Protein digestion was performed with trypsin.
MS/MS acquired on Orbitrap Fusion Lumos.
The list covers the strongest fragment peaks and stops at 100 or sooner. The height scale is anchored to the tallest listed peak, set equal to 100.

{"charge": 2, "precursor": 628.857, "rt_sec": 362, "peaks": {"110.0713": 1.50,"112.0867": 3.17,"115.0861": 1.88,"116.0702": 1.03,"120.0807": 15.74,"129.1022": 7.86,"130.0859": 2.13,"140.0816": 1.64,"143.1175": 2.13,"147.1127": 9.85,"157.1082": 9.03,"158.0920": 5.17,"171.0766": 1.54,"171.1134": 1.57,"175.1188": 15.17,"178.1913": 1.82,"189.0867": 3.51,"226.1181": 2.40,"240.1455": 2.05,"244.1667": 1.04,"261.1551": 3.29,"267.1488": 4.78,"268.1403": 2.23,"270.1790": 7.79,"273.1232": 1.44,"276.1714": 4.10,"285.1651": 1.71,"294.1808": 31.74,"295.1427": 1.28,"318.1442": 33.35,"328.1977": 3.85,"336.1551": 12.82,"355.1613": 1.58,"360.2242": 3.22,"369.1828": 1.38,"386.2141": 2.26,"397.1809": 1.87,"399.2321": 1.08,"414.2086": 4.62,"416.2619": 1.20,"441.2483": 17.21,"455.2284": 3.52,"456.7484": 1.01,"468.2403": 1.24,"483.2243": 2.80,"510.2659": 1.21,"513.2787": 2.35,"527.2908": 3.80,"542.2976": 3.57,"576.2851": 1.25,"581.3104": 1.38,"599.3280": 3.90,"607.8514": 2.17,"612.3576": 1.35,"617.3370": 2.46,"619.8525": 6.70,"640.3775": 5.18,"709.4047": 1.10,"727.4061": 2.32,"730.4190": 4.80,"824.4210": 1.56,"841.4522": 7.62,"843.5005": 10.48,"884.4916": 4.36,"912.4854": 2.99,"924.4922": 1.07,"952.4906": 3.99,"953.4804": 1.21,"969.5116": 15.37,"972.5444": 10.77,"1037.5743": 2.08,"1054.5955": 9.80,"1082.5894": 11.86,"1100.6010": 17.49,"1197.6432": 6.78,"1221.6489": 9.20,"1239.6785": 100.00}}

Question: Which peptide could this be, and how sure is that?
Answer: RQEILSNAGLR (confidence 0.99)

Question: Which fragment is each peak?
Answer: 1100.60 (y10); 969.51 (b9); 175.12 (y1); 1082.59 (b10); 972.54 (y9); 843.50 (y8); 1054.60 (a10); 157.11 (y1-18); 841.45 (b7); 619.85 (parent-18^2+); 640.38 (b5); 158.09 (y1-17); 730.42 (y7); 414.21 (b3); 884.49 (a8); 952.49 (b9-17); 599.33 (y6-18); 328.20 (y3-17); 527.29 (b4); 542.30 (y10-17^2+); 112.09 (immonium R-17); 912.49 (b8); 617.34 (y6); 513.28 (y5-17); 727.41 (b6); 386.21 (a3); 268.14 (b2-17); 397.18 (b3-17); 285.17 (b2); 824.42 (b7-17); 510.27 (b4-17); 416.26 (y4); 709.40 (b6-18); 399.23 (y4-17); 456.75 (b8^2+)